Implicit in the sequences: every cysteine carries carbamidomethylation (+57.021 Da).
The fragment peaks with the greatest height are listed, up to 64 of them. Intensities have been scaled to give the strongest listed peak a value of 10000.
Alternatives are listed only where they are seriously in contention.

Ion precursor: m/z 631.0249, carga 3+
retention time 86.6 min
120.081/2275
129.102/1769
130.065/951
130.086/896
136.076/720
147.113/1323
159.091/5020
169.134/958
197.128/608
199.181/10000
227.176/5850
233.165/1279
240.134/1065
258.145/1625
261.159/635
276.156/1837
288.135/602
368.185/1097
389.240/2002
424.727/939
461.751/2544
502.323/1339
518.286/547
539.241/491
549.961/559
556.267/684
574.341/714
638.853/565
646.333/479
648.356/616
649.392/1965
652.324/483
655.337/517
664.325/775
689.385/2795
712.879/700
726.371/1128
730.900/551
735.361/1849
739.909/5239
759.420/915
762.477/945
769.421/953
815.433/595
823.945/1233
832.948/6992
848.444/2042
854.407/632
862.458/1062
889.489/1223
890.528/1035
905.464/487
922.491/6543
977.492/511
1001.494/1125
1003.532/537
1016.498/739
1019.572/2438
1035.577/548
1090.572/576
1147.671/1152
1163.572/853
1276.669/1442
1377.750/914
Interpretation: LLWTTEKEQLFIIEK 99%
PTMs: none | Protein match: Plastid-lipid-associated protein 11 (KIW84_034906, A0A9D4Y424) | Measured neutral mass: 1890.053 Da | Stretches of unproven order: T5-E6
Explained peaks: y1 +K at 147.113, y2 +E at 276.156, y3 +I at 389.240, y4 +I at 502.323, y5 +F at 649.392, y6 +L at 762.477, y7 +Q at 890.528, y8 +E at 1019.572, y9 +K at 1147.671, y9(2+) at 574.341, y11(2+) +TE at 689.385, y12(2+) +T at 739.909, y13(2+) +W at 832.948, y14(2+) +L at 889.489, b2 +LL at 227.176, y1-18 at 129.102, y1-17 at 130.086, y2-18 at 258.145, y12-18(2+) at 730.900, y13-18(2+) at 823.945, a2 at 199.181, int LF-28 at 233.165, int LF at 261.159, int WT at 288.135, immonium F at 120.081, immonium W at 159.091

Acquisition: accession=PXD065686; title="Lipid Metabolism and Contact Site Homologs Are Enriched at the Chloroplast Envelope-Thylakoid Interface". The sample was sourced from Lathyrus oleraceus. Experimental condition: material: chloroplast membrane fraction; extract: sucrose gradient membrane fraction, in-gel tryptic digest. The peptides come from proteins digested with trypsin. Acquisition was done on Orbitrap Eclipse.